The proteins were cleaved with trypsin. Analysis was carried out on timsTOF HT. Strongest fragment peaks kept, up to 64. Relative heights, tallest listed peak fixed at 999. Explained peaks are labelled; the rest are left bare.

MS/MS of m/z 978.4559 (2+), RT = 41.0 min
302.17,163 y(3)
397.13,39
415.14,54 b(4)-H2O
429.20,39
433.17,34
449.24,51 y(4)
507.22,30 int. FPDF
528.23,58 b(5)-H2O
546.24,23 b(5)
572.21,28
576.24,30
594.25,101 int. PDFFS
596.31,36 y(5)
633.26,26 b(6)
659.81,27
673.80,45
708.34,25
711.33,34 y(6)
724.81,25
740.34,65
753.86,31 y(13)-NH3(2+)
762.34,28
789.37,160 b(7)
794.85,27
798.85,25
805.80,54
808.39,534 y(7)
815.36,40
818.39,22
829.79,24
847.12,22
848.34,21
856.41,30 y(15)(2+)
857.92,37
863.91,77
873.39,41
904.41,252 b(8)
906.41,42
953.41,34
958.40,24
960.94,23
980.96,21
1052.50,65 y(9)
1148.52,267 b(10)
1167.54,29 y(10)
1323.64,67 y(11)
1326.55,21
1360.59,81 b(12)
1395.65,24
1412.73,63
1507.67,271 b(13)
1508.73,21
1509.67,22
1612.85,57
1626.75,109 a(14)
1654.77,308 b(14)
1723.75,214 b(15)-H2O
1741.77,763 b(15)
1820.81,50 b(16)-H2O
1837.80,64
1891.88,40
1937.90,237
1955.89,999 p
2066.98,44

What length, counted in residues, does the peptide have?
Residues: 17.

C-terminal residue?
It is valine (V).

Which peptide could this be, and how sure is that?
DETSLSRDPFPDFFSPV (very strong)

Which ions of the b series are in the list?
b5, b6, b7, b8, b10, b12, b13, b14 and b15.

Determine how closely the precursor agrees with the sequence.
The calculated value is m/z 978.4547, and the resulting error is +1.2 ppm.

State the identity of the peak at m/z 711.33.
What appears at m/z 711.33 is y(6), namely the last 6 residues (DFFSPV), charge 1+.